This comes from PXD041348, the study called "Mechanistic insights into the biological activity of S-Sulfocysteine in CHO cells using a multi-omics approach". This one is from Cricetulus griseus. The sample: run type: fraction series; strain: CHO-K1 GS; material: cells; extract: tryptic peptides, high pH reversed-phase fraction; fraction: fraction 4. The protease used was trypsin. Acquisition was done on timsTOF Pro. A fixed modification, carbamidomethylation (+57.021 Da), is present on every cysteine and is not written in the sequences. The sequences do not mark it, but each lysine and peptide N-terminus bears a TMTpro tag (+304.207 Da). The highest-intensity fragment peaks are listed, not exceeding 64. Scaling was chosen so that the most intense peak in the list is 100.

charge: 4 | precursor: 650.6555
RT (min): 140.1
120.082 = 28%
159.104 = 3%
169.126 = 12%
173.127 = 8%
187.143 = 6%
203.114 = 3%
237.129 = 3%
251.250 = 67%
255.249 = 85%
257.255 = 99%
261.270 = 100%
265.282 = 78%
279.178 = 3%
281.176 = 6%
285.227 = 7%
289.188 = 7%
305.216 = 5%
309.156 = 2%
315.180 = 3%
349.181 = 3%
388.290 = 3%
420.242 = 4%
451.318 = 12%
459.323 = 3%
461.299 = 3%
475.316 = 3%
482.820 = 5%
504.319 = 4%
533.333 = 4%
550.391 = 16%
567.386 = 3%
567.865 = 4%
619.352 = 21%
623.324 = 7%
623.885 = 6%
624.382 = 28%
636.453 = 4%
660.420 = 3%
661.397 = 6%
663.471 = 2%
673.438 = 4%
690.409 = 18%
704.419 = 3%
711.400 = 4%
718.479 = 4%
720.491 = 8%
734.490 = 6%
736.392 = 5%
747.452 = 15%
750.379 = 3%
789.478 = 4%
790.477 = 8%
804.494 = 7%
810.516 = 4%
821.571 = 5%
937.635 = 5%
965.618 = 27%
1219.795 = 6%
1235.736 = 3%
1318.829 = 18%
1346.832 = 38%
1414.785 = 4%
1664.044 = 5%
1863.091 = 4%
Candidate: DIKPANVFITATGIVK
Confidence: near certain
Monoisotopic mass: 2598.5930 Da | Precursor error: -0.1 ppm | Bonds covered: 10 of 15 | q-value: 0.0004 | Protein match: NEK6-subfamily protein kinase (Nek6, G3I9D2) | Protein positions: 172-187 | Species: Cricetulus griseus | Precursor neutral mass: 2598.593 Da | Residues whose order the peaks leave open: P4-N6, I9-T12
Labelled peaks: 451.318: y1; 550.391: y2; 663.471: y3; 720.491: y4; 420.242: b1; 533.333: b2; 965.618: b3; 624.382: b6^2; 1346.832: b7; 747.452: b8^2; 1863.091: b12-NH3; 937.635: a3; 1318.829: a7; 120.082: imm F; 305.216: whole tag